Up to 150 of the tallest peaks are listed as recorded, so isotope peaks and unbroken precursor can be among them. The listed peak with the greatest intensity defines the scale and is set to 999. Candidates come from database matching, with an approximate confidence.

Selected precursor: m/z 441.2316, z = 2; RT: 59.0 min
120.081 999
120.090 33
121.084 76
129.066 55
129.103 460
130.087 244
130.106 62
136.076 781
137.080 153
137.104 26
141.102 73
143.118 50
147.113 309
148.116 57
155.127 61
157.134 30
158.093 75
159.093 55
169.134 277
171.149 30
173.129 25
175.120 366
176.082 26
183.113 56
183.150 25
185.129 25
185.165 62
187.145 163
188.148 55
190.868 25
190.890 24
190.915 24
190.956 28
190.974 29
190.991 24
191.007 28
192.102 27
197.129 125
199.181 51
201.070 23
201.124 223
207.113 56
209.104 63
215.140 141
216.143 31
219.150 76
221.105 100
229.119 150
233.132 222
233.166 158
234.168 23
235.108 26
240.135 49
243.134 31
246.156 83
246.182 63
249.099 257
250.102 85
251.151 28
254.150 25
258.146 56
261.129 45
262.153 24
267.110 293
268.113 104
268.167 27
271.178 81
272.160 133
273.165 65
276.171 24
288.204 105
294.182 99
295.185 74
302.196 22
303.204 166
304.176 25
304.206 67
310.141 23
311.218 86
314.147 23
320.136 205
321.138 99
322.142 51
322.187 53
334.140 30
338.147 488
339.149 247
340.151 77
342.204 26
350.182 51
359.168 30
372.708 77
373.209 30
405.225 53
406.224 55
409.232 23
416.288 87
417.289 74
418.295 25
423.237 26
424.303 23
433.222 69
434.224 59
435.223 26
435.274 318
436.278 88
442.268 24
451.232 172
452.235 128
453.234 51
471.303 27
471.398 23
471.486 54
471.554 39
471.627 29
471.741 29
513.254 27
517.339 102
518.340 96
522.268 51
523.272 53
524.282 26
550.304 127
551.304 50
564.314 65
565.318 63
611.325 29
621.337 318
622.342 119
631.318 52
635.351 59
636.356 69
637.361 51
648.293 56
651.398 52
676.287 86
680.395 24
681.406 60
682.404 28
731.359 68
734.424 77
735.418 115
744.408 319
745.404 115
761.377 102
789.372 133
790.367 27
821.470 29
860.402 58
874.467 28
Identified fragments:
y1: 175.12
y2: 288.20
y3: 435.27
y4: 550.30
y5: 621.34
y6: 734.42
b2: 261.13
y1-NH3: 158.09
y2-NH3: 271.18
b2-CH4SO: 197.13
b3-CH4SO: 268.17
a2: 233.13
precursor-CH4SO^2: 409.23
ADF internal: 334.14
Imm-F: 120.08
Imm-F M+1: 121.08
y3 M+1: 436.28
y4 M+1: 551.30
y5 M+1: 622.34
Peptide: M[+15.9949]LADFLR
Assignment confidence: probable, 95%
Alternatives: none found
Molecular formula: C39H64N10O11S
Calculated mass: 880.4477 Da
Precursor error: +1.1 ppm
Matched intensity: 23%
Bond coverage: 6 of 6
Residues the ladder does not order: none

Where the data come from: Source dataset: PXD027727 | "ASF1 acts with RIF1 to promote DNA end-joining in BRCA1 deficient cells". Species of origin: Homo sapiens. For digestion, trypsin was used. Data were collected with HCD fragmentation on Q Exactive HF.